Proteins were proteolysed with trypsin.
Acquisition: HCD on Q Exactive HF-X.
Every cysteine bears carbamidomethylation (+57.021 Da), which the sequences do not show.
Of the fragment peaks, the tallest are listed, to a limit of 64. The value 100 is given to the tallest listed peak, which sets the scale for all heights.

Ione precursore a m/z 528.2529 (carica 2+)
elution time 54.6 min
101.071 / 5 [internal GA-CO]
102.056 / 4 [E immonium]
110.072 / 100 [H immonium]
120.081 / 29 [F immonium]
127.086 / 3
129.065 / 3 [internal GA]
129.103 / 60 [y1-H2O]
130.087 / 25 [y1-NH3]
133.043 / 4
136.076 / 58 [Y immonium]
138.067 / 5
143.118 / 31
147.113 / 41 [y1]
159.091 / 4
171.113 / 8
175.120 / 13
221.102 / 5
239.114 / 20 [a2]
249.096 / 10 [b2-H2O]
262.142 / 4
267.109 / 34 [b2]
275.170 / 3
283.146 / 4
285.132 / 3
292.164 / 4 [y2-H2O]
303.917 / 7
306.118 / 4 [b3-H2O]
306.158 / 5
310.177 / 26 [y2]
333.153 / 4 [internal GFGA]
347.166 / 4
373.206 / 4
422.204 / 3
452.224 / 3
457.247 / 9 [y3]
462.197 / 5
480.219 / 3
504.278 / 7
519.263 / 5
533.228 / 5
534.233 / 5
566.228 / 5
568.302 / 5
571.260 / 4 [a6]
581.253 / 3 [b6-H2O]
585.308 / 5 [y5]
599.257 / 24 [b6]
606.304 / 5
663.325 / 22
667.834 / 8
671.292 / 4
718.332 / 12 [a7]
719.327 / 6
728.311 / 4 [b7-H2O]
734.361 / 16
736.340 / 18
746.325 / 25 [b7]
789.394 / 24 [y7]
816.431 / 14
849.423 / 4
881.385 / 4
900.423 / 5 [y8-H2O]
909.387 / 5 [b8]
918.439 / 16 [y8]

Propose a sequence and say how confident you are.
{"HEGFGAFYK": "high, 99%"}
Apparently also in the isolation window: AHNQDLGLAGSCLAR (3+, m/z 528.27): y1 175.120, y5 606.304, y6 663.325, y7 734.361, b7 736.340, b8 849.423